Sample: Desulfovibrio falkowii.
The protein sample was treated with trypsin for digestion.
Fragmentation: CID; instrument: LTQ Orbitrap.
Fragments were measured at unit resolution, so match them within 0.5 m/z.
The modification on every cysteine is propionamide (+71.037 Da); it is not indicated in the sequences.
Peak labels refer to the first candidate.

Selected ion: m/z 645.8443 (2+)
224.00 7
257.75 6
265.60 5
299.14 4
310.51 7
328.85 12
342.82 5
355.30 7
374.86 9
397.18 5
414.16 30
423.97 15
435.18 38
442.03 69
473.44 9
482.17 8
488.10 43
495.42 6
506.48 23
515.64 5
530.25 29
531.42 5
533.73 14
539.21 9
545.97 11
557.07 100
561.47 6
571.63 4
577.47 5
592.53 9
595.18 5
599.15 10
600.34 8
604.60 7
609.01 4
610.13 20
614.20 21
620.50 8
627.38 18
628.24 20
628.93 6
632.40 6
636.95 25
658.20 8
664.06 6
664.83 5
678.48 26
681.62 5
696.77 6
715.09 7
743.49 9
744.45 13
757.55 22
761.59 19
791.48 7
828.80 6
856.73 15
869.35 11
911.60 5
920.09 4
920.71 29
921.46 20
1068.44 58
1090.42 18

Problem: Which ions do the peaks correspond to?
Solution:
- 473.44: y5
- 506.48: a5
- 530.25: y6
- 531.42: y6 isotope
- 545.97: y11²⁺
- 636.95: prec-H2O²⁺
- 743.49: b7-H2O
- 744.45: b7-NH3
- 757.55: y8
- 761.59: b7
- 920.71: y9

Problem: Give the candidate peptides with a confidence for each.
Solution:
1. TVGIYVQGPGSGR, probability 99%